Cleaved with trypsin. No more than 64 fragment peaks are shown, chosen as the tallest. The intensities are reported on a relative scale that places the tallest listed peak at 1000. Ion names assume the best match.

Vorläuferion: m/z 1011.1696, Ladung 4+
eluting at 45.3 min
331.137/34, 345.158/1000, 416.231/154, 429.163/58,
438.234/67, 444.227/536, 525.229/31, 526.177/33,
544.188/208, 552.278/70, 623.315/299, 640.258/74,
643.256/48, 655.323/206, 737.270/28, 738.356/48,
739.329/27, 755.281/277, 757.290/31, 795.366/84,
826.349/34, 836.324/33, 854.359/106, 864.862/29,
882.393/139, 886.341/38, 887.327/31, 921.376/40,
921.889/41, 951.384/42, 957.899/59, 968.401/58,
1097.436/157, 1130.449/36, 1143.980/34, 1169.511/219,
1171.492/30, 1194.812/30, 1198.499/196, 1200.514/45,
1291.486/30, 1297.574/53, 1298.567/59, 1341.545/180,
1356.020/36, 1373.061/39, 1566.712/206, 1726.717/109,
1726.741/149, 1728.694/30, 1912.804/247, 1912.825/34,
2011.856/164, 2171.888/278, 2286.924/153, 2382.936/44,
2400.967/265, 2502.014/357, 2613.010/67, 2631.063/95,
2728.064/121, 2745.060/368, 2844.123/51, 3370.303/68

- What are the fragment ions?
  438.234 y3; 552.278 y4; 623.315 y5; 738.356 y6; 795.366 y7; 882.393 y8; 1169.511 y11; 1341.545 y13; 1566.712 y15; 1726.741 y16; 921.376 y17²⁺; 1912.804 y18; 2011.856 y19; 2171.888 y20; 2286.924 y21; 1143.980 y21²⁺; 2400.967 y22; 2502.014 y23; 2631.063 y24; 2745.060 y25; 1373.061 y25²⁺; 2844.123 y26; 1097.436 y30³⁺; 345.158 b3; 444.227 b4; 655.323 b6; 1198.499 b11; 1297.574 b12; 2382.936 y22-H2O; 2613.010 y24-H2O; 2728.064 y25-NH3; 3370.303 y31-NH3; 416.231 a4; 429.163 PSED internal; 525.229 PNPSE internal; 544.188 PSEDD internal; 640.258 PNPSED internal; 643.256 PSEDDV internal; 1298.567 b12 13C

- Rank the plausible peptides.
  C(cam)IAVPNPSEDDVNETNDC(cam)VADC(cam)PKGDGTESGN(deam)ANYQK
Confidence: confident, 98%
Lower-ranked matches: nothing close